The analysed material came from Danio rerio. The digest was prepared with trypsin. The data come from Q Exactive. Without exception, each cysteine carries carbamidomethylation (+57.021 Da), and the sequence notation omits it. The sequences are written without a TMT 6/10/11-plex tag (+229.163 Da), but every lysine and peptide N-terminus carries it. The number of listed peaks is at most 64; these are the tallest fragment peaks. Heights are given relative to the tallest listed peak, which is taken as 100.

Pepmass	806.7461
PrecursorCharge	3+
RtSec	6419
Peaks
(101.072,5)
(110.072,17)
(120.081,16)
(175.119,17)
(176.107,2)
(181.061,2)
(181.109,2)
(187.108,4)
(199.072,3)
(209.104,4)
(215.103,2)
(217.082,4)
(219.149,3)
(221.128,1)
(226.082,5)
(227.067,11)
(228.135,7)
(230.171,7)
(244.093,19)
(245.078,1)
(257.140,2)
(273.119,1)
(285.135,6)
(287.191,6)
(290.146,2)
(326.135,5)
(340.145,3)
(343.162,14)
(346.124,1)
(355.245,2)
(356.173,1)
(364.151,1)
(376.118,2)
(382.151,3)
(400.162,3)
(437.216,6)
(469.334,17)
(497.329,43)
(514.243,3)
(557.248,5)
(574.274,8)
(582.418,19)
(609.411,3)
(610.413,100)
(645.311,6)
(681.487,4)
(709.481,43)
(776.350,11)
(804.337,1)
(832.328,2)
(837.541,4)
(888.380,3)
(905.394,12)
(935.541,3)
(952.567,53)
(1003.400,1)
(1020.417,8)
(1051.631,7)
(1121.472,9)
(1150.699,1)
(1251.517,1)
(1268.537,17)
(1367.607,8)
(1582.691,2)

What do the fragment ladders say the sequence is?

The precursor sits at m/z 806.7461 with charge 3+, so the neutral mass is 2417.216 Da.

y ions in order from the C-terminus, measured from water plus a proton (19.018):
y1 175.119: +156.101 = R
y2 290.146: +115.027 = D
y3 437.216: +147.070 = F
y4 574.274: +137.058 = H
y5 645.311: +71.037 = A
y6 776.350: +131.039 = M
y7 905.394: +129.044 = E
y8 1020.417: +115.023 = D
y9 1121.472: +101.055 = T
y10 1268.537: +147.065 = F
y11 1367.607: +99.070 = V
Remaining mass between the last y ion and MH+: 1050.62 = unidentified residues

b series, N-terminal end first, starting from the mass of a proton (1.007):
b1 287.191: +286.184 = G with the terminal +229.16
b3 497.329: +210.138 = maybe L/I + P; order not shown
b4 610.413: +113.084 = L/I
b5 709.481: +99.068 = V
b6 837.541: +128.060 = Q
b7 952.567: +115.026 = D
b8 1051.631: +99.064 = V
b9 1150.699: +99.068 = V

From these steps alone: G<gap 210.138>LVQDVVFTDEMAHFDR. Any L could be I.

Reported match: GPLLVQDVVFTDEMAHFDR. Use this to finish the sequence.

The gap of 210.138 is PL, calculated 210.137.
The whole peptide comes to 2417.225 Da, against 2417.216 measured.

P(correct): 99%
Peak annotations: y1 at 175.119; y2 at 290.146; y3 at 437.216; y4 at 574.274; y5 at 645.311; y6 at 776.350; y7 at 905.394; y8 at 1020.417; y9 at 1121.472; y10 at 1268.537; y11 at 1367.607; b1 at 287.191; b3 at 497.329; b4 at 610.413; b5 at 709.481; b6 at 837.541; b7 at 952.567; b8 at 1051.631; b9 at 1150.699; y2-NH3 at 273.119; y4-NH3 at 557.248; y8-NH3 at 1003.400; y10-NH3 at 1251.517; b7-NH3 at 935.541; a3 at 469.334; a4 at 582.418; a5 at 681.487; internal AH-CO at 181.109; internal DV-CO at 187.108; internal TD-H2O at 199.072; internal AH at 209.104; internal DV at 215.103; internal TD at 217.082; internal DE-H2O at 227.067; internal VQ at 228.135; internal QD at 244.093; internal DE at 245.078; internal HF-CO at 257.140; internal HF at 285.135; internal MAH at 340.145; internal VQD at 343.162; internal TDE at 346.124; internal AHF at 356.173; internal FTD at 364.151; internal DEM at 376.118; internal HFD at 400.162; imm. Q at 101.072; imm. H at 110.072; imm. F at 120.081; intact tag at 230.171